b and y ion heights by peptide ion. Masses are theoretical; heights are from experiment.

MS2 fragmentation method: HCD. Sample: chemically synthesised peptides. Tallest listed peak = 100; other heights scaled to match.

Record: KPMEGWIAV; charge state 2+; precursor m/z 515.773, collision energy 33
118.086	49	y1
189.123	64	y2
226.155	6	b2
357.195	11	b3
365.173	10	b6^2+
486.238	5	b4
543.260	6	b5
729.339	100	b6
842.423	65	b7
913.460	29	b8

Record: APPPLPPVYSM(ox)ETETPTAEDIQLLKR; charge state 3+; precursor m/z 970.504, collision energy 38
169.097	74	b2
175.119	57	y1
266.150	22	b3
303.214	16	y2
363.203	17	b4
385.766	2	y6^2+
416.298	14	y3
476.287	30	b5
529.382	15	y4
593.843	6	y10^2+
642.370	17	y11^2+
657.441	20	y5
769.461	12	b8
770.525	60	y6
885.552	23	y7
932.524	8	b9
1014.594	26	y8
1085.631	30	y9
1166.591	3	b11
1186.679	37	y10
1217.612	10	y21^2+
1283.732	100	y11
1295.634	4	b12
1384.779	21	y12
1513.822	10	y13
1614.870	4	y14

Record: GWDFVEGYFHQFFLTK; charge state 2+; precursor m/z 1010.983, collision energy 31
147.113	13	y1
244.108	42	b2
248.160	30	y2
359.135	100	b3
361.245	17	y3
506.203	22	b4
508.313	13	y4
605.272	10	b5
644.330	7	y10^2+
655.381	15	y5
708.851	7	y11^2+
734.314	5	b6
758.385	7	y12^2+
783.440	15	y6
791.336	1	b7
831.919	9	y13^2+
889.433	8	y14^2+
920.499	21	y7
954.399	3	b8
1067.567	19	y8
1230.631	6	y9
1238.526	4	b10
1287.652	32	y10
1366.585	4	b11
1416.695	32	y11
1513.654	4	b12
1515.763	11	y12
1660.722	3	b13
1662.832	3	y13
1773.806	1	b14
1777.858	1	y14

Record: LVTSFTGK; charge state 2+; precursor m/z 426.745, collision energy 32
147.113	22	y1
204.134	15	y2
213.160	25	b2
270.145	3	y5^2+
305.182	20	y3
452.250	14	y4
539.282	16	y5
640.330	100	y6
739.398	15	y7

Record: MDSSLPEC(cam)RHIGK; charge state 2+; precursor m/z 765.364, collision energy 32
147.113	5	y1
204.134	18	y2
247.075	22	b2
317.218	11	y3
334.107	9	b3
421.139	11	b4
454.277	3	y4
498.756	29	y8^2+
534.223	4	b5
555.298	7	y9^2+
598.814	2	y10^2+
607.258	10	b10^2+
610.378	3	y5
642.330	22	y11^2+
663.800	3	b11^2+
692.311	4	b12^2+
699.843	5	y12^2+
770.409	11	y6
899.452	6	y7
996.504	100	y8
1076.450	3	b9
1109.588	5	y9
1196.620	2	y10
1213.509	7	b10
1283.652	4	y11
1326.593	3	b11
1398.679	2	y12

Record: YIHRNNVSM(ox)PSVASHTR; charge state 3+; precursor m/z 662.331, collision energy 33
175.119	5	y1
276.167	3	y2
277.155	6	b2
399.704	19	b6^2+
413.226	4	y3
414.214	6	b3
427.728	30	y8^2+
449.238	21	b7^2+
492.754	26	b8^2+
500.258	11	y4
501.245	6	y9^2+
544.761	2	y10^2+
566.272	18	b9^2+
571.295	32	y5
658.314	4	b11^2+
670.363	17	y6
708.338	4	y13^2+
757.395	13	y7
786.389	7	y14^2+
786.883	5	b14^2+
798.401	6	b6
854.448	100	y8
854.918	17	y15^2+
897.469	8	b7
984.501	8	b8
1001.483	4	y9
1088.515	4	y10
1131.536	12	b9

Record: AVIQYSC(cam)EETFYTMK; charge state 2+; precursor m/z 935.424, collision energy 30
147.113	19	y1
171.113	47	b2
278.153	12	y2
284.197	43	b3
379.201	23	y3
412.255	15	b4
542.264	17	y4
1208.496	17	y9
1295.528	100	y10
1458.592	80	y11
1586.650	26	y12

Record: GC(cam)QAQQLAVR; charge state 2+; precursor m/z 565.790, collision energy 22
175.119	75	y1
218.059	84	b2
274.187	43	y2
345.224	69	y3
346.118	41	b3
417.155	53	b4
457.264	69	y8^2+
458.309	46	y4
537.280	30	y9^2+
545.214	26	b5
586.367	60	y5
673.272	24	b6
714.426	100	y6
785.463	91	y7
786.356	30	b7
857.393	25	b8
913.521	97	y8
956.462	54	b9

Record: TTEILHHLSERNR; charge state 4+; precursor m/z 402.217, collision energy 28
203.103	32	b2
223.135	4	y3^2+
287.656	1	y4^2+
289.162	2	y2
304.498	25	y7^3+
331.172	7	y5^2+
332.145	1	b3
350.185	41	y8^3+
387.714	28	y6^2+
387.879	30	y9^3+
425.574	32	y10^3+
445.263	1	y3
456.244	99	y7^2+
468.588	40	y11^3+
502.271	58	y12^3+
524.773	98	y8^2+
581.315	100	y9^2+
637.857	54	y10^2+
661.338	3	y5
702.379	9	y11^2+
774.422	1	y6
911.481	1	y7

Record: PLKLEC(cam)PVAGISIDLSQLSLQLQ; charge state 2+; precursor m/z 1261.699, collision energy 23
147.076	9	y1
260.160	18	y2
339.239	16	b3
388.219	23	y3
501.303	13	y4
581.366	14	b5
588.335	13	y5
701.419	14	y6
741.396	33	b6
916.510	12	y8
937.518	35	b8
968.035	12	b18^2+
1008.555	32	b9
1011.551	12	b19^2+
1132.122	68	b21^2+
1144.621	9	y10
1156.630	8	y21^2+
1178.660	40	b11
1188.664	100	b22^2+
1265.692	12	b12
1344.737	10	y12
1378.776	28	b13
1493.803	10	b14
1514.842	15	y14
1606.887	17	b15
1782.001	9	y17
1935.062	13	b18

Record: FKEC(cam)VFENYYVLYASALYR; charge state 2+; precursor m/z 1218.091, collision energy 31
175.119	19	y1
276.171	40	b2
338.182	14	y2
405.213	39	b3
451.266	13	y3
522.303	17	y4
565.244	17	b4
609.336	35	y5
664.312	39	b5
680.373	51	y6
811.381	22	b6
843.436	77	y7
940.423	22	b7
956.520	86	y8
1054.466	13	b8
1055.588	64	y9
1080.509	2	y17^2+
1144.556	16	y18^2+
1217.530	15	b9
1380.593	10	b10
1381.715	48	y11
1479.661	13	b11
1495.758	73	y12
1592.745	8	b12
1624.801	63	y13
1755.809	6	b13
1771.869	100	y14
1870.937	18	y15

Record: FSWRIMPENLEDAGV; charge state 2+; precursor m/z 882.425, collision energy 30
118.086	3	y1
175.108	14	y2
246.145	5	y3
361.172	2	y4
577.288	8	b4
581.279	13	b9^2+
637.821	11	b10^2+
690.372	12	b5
702.342	6	b11^2+
759.856	4	b12^2+
795.375	3	b13^2+
821.413	100	b6
918.465	3	b7
943.437	9	y9
1047.508	13	b8
1161.551	24	b9
1274.635	10	b10
1403.678	14	b11
1518.705	8	b12